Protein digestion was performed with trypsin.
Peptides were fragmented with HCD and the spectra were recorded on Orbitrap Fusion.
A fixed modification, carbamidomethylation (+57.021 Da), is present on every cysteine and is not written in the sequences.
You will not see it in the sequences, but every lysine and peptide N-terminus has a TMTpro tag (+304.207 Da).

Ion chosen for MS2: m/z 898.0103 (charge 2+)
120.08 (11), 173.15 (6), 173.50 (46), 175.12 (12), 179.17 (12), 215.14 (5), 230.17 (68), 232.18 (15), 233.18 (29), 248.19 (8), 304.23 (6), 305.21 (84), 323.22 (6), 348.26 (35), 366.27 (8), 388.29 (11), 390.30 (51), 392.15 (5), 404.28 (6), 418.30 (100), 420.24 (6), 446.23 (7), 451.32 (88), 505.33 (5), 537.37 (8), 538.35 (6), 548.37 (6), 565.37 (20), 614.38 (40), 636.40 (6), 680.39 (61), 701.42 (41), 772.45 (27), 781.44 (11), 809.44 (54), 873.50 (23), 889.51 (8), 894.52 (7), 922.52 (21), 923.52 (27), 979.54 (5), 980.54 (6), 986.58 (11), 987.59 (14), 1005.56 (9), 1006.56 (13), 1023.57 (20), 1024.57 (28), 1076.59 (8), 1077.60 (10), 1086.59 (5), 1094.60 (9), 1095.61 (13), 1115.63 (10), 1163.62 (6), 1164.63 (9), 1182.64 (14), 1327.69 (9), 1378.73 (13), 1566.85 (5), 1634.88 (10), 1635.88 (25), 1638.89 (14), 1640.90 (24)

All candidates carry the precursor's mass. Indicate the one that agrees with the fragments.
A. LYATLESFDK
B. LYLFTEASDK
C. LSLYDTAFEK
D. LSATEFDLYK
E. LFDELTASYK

E; LFDELTASYK.

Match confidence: high
Peak assignments:
120.08  F immonium
215.14  internal LT
305.21  cleaved tag
390.30  a1
392.15  internal FDE
418.30  b1
451.32  y1
537.37  a2
565.37  b2
614.38  y2
680.39  b3
701.42  y3
772.45  y4
781.44  a4
809.44  b4
873.50  y5
894.52  a5
922.52  b5
986.58  y6
1005.56  b6-H2O
1023.57  b6
1076.59  b7-H2O
1077.60  b7-H2O iso1
1094.60  b7
1115.63  y7
1163.62  b8-H2O